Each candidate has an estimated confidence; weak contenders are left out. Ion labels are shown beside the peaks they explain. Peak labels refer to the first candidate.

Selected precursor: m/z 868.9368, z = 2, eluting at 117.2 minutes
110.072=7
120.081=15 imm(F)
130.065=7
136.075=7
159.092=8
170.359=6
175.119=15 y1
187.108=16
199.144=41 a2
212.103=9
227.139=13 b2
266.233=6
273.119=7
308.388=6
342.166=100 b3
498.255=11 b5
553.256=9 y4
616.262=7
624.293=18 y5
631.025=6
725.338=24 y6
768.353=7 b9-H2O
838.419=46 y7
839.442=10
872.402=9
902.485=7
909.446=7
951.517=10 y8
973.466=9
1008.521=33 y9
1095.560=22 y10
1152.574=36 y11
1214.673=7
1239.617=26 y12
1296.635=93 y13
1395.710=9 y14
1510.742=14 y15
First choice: [Acetyl]-ALDVGSGSGILTAC[Carbamidomethyl]FAR
Reliability: 0.80
Other possibilities: none of these (0.20)

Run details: The sample originates from Mus musculus. Experimental condition: strain: Flp-In T-REx 293; material: cells; genotype: TBLR1 knockout; treatment: bait: wild-type TBLR1-mCherry. Cleaved with trypsin. The peptide ions were fragmented by HCD.